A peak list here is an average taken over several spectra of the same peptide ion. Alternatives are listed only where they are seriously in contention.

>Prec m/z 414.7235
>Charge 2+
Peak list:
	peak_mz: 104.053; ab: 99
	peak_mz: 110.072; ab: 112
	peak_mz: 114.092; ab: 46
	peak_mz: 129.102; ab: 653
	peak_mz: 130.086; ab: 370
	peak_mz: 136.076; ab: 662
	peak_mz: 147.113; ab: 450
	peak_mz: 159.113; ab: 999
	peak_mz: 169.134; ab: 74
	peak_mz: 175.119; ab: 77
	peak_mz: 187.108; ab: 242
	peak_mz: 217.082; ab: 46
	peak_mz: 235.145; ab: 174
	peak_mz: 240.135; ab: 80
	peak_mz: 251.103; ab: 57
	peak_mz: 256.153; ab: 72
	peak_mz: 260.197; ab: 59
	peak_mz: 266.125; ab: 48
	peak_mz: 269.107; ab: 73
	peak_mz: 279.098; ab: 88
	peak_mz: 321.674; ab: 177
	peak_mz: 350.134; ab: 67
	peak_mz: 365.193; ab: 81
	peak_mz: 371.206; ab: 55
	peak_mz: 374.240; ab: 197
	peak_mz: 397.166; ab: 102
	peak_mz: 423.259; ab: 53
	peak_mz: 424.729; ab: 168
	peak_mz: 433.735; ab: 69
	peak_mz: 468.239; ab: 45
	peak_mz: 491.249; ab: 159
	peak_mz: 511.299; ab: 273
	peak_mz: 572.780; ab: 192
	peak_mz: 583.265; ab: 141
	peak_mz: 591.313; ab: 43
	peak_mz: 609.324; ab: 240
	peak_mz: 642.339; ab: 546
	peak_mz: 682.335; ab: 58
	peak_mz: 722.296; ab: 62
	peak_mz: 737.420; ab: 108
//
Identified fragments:
| m/z | ion |
|---|---|
| 159.11 | a2 |
| 129.10 | y1-18 |
| 642.34 | y6 |
| 147.11 | y1 |
| 130.09 | y1-17 |
| 511.30 | y5 |
| 187.11 | b2 |
| 374.24 | y4 |
| 321.67 | y6(2+) |
| 583.27 | b6 |
| 110.07 | Imm-H |
| 397.17 | internal MHGA |
| 104.05 | Imm-M |
| 365.19 | internal HGAV |
| 269.11 | internal MH |
| 256.15 | y5(2+) |
| 682.34 | b7 |
| 371.21 | y7(2+) |
| 266.13 | internal HGA |
Suggested sequence: SVMHGAVK, 99%
Calculated mass: 827.4324 Da

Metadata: Sample species: Escherichia coli. The experiment used HCD for fragmentation.